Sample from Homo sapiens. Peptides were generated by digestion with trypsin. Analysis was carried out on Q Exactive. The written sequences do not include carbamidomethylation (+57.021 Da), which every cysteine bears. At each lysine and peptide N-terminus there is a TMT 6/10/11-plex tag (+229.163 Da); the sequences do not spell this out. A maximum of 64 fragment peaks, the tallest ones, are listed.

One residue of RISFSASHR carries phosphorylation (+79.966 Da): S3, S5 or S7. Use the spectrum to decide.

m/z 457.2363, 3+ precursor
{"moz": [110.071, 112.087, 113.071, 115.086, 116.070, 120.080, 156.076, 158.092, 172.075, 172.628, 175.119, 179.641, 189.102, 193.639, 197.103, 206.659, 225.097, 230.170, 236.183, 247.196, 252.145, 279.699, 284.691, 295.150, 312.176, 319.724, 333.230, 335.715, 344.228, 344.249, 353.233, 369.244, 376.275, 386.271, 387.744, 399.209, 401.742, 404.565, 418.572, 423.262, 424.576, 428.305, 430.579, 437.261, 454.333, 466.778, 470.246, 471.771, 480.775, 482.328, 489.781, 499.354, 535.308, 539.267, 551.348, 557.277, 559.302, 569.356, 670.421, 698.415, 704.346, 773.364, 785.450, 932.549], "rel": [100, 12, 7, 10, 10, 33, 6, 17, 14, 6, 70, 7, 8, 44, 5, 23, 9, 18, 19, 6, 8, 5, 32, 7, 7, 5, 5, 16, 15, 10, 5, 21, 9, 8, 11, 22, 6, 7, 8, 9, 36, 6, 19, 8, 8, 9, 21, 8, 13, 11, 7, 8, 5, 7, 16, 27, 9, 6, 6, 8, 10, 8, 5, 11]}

y5 at 557.277 and y6 at 704.346: consistent with S3, not with S5. y3 at 399.209, y4 at 470.246 and y5 at 557.277 can be matched with the modification on S3, but not with it on S7. Modification site S3, peptide RIS[Phospho]FSASHR.

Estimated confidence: secure, 99%
Interpreted peaks:
y1 175.119
y2 312.176
y3 399.209
y4 470.246
y5 557.277
y6 704.346
b1 386.271
b1++ 193.639
b2 499.354
y1-NH3 158.092
y2-NH3 295.150
y5-H2O 539.267
y7-H3PO4 773.364
b2-NH3 482.328
b3-H3PO4++ 284.691
b5-H3PO4++ 401.742
b6-H3PO4++ 437.261
b7-H3PO4++ 480.775
prec-H3PO4+++ 424.576
int SH-CO 197.103
int SH 225.097
immonium H 110.071
immonium R-NH3 112.087
immonium F 120.080
whole tag 230.170